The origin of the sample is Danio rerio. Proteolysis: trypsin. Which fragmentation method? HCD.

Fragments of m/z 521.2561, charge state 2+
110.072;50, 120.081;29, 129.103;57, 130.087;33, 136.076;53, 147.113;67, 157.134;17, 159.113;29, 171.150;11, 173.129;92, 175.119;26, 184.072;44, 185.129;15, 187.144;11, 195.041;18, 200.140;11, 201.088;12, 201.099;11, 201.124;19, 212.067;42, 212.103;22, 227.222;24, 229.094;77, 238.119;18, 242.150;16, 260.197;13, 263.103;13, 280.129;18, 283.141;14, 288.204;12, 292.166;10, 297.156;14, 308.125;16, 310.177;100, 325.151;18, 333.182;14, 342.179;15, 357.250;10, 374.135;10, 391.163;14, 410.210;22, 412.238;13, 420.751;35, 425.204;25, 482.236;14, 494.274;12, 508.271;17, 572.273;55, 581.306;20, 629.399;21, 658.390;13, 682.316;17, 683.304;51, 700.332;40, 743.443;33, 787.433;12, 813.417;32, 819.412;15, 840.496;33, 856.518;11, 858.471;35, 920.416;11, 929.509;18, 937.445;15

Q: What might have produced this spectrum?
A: {"NNIQFDYK": "high, 99%"}

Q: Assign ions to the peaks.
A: 120.081 immonium F, 129.103 y_1-H2O, 130.087 y_1-NH3, 136.076 immonium Y, 147.113 y_1, 201.099 a_2, 212.067 b_2-NH3, 229.094 b_2, 292.166 y_2-H2O, 310.177 y_2, 325.151 b_3-NH3, 342.179 b_3, 391.163 internal QFD, 425.204 y_3, 572.273 y_4, 682.316 y_5-H2O, 683.304 y_5-NH3, 700.332 y_5, 813.417 y_6
Further peaks fit a co-eluting peptide: LAAEQELIR (2+, m/z 521.80): 175.119 y_1, 185.129 b_2, 288.204 y_2, 658.390 y_5, 787.433 y_6, 858.471 y_7, 929.509 y_8